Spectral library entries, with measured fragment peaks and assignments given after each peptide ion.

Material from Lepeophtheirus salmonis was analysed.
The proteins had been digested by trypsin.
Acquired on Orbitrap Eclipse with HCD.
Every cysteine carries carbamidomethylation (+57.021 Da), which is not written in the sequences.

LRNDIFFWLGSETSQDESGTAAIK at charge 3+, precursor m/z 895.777
[
120.081/25 (immonium F)
130.065/20
147.112/16 (y1)
159.091/66 (immonium W)
181.527/8
260.197/18 (y2)
331.234/10 (y3)
334.152/12 (FW internal)
402.274/9 (y4)
499.261/14 (b4)
546.786/18 (b8(2+))
560.340/18 (y6)
612.346/24 (b5)
647.373/19 (y7)
759.413/46 (b6)
776.412/20 (y8)
878.483/14 (a7)
891.439/44 (y9)
906.481/100 (b7)
1002.472/12 (y10-NH3)
1019.499/25 (y10)
1064.564/14 (a8)
1076.574/11
1092.560/93 (b8)
1106.531/61 (y11)
1177.653/14 (a9)
1190.548/9 (y12-NH3)
1205.641/48 (b9)
1207.588/68 (y12)
1262.667/14 (b10)
1263.667/18 (b10+i)
1336.623/14 (y13)
1423.652/12 (y14)
1424.630/9
1462.672/9 (y15-H2O)
1463.671/12 (y15-H2O+i)
1478.748/11 (b12)
1479.744/14 (b12+i)
1480.676/48 (y15)
1593.761/12 (y16)
]
Assignment confidence: high, 99%